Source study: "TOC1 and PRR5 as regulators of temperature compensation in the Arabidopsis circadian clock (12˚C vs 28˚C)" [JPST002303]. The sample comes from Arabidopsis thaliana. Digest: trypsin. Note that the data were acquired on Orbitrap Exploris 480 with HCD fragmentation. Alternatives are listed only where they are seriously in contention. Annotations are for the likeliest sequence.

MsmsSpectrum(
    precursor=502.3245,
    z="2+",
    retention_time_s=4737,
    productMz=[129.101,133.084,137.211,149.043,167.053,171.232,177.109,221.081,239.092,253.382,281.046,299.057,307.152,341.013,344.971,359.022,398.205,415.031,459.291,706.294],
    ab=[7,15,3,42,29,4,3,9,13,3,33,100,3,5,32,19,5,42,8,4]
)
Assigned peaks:
459.291	y4
129.101	y1-H2O
Likeliest peptide: KLRFVNVK
Confidence: possible, 60%
Precursor neutral mass: 1002.634 Da